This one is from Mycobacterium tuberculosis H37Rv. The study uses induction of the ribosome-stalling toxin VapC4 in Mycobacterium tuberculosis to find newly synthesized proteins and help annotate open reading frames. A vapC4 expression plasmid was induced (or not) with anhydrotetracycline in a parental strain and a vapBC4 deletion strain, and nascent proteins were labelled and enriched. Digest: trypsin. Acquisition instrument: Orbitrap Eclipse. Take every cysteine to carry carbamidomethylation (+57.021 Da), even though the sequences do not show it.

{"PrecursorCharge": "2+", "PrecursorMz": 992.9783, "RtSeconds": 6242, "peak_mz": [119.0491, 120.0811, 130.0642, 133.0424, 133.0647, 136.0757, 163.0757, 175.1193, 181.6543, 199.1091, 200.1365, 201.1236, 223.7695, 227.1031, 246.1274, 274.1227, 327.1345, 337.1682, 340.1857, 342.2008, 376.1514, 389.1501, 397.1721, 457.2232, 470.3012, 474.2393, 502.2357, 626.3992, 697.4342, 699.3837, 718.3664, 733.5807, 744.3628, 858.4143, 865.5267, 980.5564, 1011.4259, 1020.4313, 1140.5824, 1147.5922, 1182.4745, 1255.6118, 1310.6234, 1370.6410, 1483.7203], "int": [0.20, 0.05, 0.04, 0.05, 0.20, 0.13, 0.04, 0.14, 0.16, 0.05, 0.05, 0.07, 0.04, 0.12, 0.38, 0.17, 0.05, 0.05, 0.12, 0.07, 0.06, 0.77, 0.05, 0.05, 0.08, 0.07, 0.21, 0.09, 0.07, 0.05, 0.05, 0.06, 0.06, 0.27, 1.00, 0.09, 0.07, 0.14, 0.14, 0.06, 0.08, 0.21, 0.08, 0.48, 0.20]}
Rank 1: CLDLLDDCDPAARPALGL
Assignment confidence: 0.99
Mods: only the fixed ones
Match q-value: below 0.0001
Protein match: Conserved protein (Rv0360c, O06310)
Species: Mycobacterium tuberculosis
Observed mass: 1983.942 Da
Order not shown by the fragments: C1-L2, P10-A11, P14-L18
Explained peaks: 865.5267 [y9]; 389.1501 [b3]; 1370.6410 [y13]; 246.1274 [a2]; 1255.6118 [y12]; 502.2357 [b4]; 1483.7203 [y14]; 274.1227 [b2]; 1140.5824 [y11]; 626.3992 [y6]; 980.5564 [y10]; 470.3012 [y5]; 474.2393 [a4]; 342.2008 [internal LDL]; 697.4342 [y7]; 133.0424 [a1]